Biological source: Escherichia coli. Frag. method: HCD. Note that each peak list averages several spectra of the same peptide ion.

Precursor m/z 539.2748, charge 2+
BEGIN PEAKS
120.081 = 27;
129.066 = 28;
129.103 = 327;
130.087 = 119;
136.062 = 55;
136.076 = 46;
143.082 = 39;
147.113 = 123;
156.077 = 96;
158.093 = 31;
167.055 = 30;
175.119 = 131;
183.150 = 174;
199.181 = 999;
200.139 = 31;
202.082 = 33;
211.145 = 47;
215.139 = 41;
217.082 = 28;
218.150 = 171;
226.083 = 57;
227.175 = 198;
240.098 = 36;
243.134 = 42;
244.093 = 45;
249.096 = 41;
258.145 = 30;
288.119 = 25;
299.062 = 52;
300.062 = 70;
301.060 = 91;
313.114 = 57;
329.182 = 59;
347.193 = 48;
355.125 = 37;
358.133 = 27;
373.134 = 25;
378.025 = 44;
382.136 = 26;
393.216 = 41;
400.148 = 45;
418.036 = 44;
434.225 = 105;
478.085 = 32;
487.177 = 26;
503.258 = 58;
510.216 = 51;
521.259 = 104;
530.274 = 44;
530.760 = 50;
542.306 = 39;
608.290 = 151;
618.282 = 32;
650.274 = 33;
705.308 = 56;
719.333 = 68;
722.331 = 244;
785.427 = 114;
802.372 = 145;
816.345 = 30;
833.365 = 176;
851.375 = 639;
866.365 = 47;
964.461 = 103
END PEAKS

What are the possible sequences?
LIENSSSEAK (99%)

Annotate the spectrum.
a2 at 199.181; y8 at 851.375; y1-H2O at 129.103; y7 at 722.331; b2 at 227.175; y8-H2O at 833.365; y2 at 218.150; y6 at 608.290; y1 at 147.113; y1-NH3 at 130.087; y4 at 434.225; y5 at 521.259; y9 at 964.461; y3-H2O at 329.182; internal EN-H2O at 226.083; y7-NH3 at 705.308; p-NH3^2 at 530.760; y3 at 347.193; internal EN at 244.093; p-H2O^2 at 530.274; internal IE at 243.134; internal IE-CO at 215.139; internal NS at 202.082; y2-H2O at 200.139; internal SE at 217.082; internal SEA at 288.119

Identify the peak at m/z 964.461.
The peak at m/z 964.461 belongs to y9, i.e. the last 9 residues (IENSSSEAK), charge 1+.

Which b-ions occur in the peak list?
b2.

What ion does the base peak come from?
The ion a2 accounts for m/z 199.181: the first 2 residues (LI), charge 1+, minus CO.